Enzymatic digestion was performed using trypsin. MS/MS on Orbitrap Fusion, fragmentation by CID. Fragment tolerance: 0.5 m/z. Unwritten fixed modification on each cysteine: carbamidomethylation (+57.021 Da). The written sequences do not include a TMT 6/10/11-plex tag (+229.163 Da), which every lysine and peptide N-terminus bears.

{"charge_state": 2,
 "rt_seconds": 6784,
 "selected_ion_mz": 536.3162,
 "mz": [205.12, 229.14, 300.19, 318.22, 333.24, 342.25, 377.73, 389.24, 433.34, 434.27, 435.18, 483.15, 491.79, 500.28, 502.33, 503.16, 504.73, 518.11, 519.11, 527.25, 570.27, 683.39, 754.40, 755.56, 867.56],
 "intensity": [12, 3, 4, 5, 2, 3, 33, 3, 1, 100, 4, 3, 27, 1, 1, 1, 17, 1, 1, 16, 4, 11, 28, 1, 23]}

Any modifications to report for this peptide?
Negative.

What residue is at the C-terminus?
A (alanine).

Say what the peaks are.
| m/z | ion |
|---|---|
| 754.40 | b6 |
| 867.56 | b7 |
| 527.25 | precursor-H2O^2 |
| 205.12 | y2 |
| 683.39 | b5 |
| 318.22 | y3 |
| 300.19 | y3-H2O |
| 570.27 | b4 |
| 389.24 | y4 |
| 755.56 | b6 iso1 |

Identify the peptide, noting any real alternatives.
GPVSIAIDA (confidence 0.99)

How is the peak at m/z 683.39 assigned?
Assignment for m/z 683.39: b5, i.e. the first 5 residues (GPVSI), charge 1+.

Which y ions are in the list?
y2, y3 and y4.

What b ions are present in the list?
b4, b5, b6 and b7.